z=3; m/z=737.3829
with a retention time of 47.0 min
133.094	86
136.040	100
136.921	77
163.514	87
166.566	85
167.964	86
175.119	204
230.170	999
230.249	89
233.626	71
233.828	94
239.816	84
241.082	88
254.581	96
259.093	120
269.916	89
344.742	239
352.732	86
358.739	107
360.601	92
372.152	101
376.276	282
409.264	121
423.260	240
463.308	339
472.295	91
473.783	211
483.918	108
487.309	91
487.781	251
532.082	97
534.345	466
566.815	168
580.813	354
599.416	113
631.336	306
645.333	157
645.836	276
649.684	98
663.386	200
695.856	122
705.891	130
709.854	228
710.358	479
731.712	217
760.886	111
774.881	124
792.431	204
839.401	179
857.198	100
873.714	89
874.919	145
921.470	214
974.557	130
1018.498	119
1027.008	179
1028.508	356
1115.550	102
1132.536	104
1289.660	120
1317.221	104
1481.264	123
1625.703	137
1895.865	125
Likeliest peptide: [TMT6plex]-K[TMT6plex]EEEE[Carbamidomethyl]EEEEASK[TMT6plex]
Chance of being right: 70%
Neutral mass: 2209.127 Da
Peak annotations: 230.170 intact tag | 358.739 b2 2+ | 376.276 y1 | 423.260 b3 2+ | 463.308 y2 | 487.781 b4 2+ | 534.345 y3 | 580.813 b5 2+ | 645.333 b6 2+ | 663.386 y4 | 709.854 b7 2+ | 731.712 prec-NH3 3+ | 792.431 y5 | 921.470 y6 | 974.557 b4 | 1289.660 b6

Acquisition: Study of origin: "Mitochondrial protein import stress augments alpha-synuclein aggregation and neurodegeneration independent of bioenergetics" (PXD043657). The specimen is from Mus musculus. Sample details: material: spinal cord, Triton X-100 insoluble fraction; extract: 0.5% Triton X-100 insoluble fraction. The sample was digested using trypsin. Instrument = Orbitrap Fusion Lumos.